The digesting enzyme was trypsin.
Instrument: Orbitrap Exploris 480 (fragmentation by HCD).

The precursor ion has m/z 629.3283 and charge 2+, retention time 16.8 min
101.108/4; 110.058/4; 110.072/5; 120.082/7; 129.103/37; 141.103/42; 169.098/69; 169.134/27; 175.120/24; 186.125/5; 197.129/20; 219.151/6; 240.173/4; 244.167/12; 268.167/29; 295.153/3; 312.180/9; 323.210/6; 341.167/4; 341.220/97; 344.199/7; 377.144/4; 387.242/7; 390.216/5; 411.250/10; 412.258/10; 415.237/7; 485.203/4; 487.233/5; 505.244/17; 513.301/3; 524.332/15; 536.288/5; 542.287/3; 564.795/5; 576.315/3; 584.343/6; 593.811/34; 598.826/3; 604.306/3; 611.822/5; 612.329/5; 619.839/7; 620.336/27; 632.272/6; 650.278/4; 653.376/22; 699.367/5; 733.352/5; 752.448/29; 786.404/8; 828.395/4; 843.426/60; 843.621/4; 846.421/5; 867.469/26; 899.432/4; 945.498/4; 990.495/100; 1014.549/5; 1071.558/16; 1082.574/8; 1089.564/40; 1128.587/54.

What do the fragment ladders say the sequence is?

Precursor m/z 629.3283 at 2+ works out to 1256.642 Da neutral mass.

y ions: C-terminus first, starting mass water plus a proton (19.018):
y2 244.167: +225.149 = a gap consistent with K + P
y3 341.220: +97.053 = P
y4 412.258: +71.038 = A
y5 513.301: +101.043 = T
y6 584.343: +71.042 = A
y7 699.367: +115.024 = D
y8 786.404: +87.037 = S
y9 843.426: +57.022 = G
y10 990.495: +147.069 = F
y11 1089.564: +99.069 = V
The last y ion falls 168.09 short of MH+, which corresponds to a gap consistent with A + P

b series, read from the N-terminus, starting from a proton (1.007):
b2 169.098: +168.091 = a gap consistent with A + P
b3 268.167: +99.069 = V
b4 415.237: +147.070 = F

What the steps support is [168.091 Da]VFGSDATAP[225.149 Da]; they leave the rest open.

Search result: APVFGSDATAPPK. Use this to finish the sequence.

168.091 Da is AP, whose residues add up to 168.090.
225.149 Da is PK, whose residues add up to 225.148.
Total: 1256.640 Da calculated, 1256.642 Da from the precursor.

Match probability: 90%
Assigned peaks: immonium K at 101.108 | immonium F at 120.082 | y1-H2O+ at 129.103 | a2+ at 141.103 | b2+ at 169.098 | int(PV-CO) at 169.134 | int(PV) at 197.129 | a3+ at 240.173 | y2+ at 244.167 | b3+ at 268.167 | y3-H2O+ at 323.210 | y3+ at 341.220 | int(PVF) at 344.199 | a4+ at 387.242 | y4+ at 412.258 | b4+ at 415.237 | y10-NH3++ at 487.233 | y5+ at 513.301 | y6+ at 584.343 | y12++ at 593.811 | y7+ at 699.367 | y8+ at 786.404 | b9-H2O+ at 828.395 | y9+ at 843.426 | b10-H2O+ at 899.432 | y10+ at 990.495 | y11-H2O+ at 1071.558 | y11+ at 1089.564